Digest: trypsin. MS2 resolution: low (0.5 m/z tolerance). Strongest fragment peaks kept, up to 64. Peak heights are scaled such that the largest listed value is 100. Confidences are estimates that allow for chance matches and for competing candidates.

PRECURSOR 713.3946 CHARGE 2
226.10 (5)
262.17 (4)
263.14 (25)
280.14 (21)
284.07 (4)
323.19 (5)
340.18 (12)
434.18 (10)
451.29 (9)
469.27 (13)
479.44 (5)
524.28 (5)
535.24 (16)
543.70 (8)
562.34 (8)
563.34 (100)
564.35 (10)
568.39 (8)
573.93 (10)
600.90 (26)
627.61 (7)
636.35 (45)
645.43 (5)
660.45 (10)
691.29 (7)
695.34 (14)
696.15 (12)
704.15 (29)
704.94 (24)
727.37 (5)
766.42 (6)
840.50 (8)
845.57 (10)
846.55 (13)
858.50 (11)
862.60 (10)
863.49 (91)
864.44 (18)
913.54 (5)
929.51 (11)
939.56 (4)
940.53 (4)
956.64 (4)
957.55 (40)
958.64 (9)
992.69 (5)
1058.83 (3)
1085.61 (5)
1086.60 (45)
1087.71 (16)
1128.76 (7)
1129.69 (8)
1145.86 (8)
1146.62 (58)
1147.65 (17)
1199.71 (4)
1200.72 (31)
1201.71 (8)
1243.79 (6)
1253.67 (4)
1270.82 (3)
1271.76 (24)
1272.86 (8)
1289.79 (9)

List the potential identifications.
LR[Label:13C(6)15N(4)]PGEPPTVENAK[Label:13C(6)15N(2)] [0.99]

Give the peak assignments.
- y2, 226.10
- y3, 340.18
- y4, 469.27
- y5, 568.39
- y7, 766.42
- y8, 863.49
- y11, 1146.62
- y11++, 573.93
- b2, 280.14
- b4, 434.18
- b5, 563.34
- b6, 660.45
- b8, 858.50
- b9, 957.55
- b10, 1086.60
- b11, 1200.72
- b11++, 600.90
- b12, 1271.76
- b12++, 636.35
- y3-NH3, 323.19
- y4-H2O, 451.29
- y8-H2O, 845.57
- y8-NH3, 846.55
- b2-H2O, 262.17
- b2-NH3, 263.14
- b8-H2O, 840.50
- b9-H2O, 939.56
- b9-NH3, 940.53
- b12-H2O, 1253.67
- b5 iso1, 564.35
- y8 iso1, 864.44
- b9 iso1, 958.64
- b10 iso1, 1087.71
- y11 iso1, 1147.65
- b11 iso1, 1201.71
- b12 iso1, 1272.86

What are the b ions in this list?
b2, b4, b5, b6, b8, b9, b10, b11 and b12.

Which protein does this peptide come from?
DNA-directed RNA polymerase subunit beta (rpoB, A6QEJ4), residues 240 to 252.

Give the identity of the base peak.
The m/z 563.34 peak is b5, meaning the first 5 residues (LRPGE), charge 1+.

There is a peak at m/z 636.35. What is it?
The peak at m/z 636.35 comes from b12++, that is, the first 12 residues (LRPGEPPTVENA), charge 2+.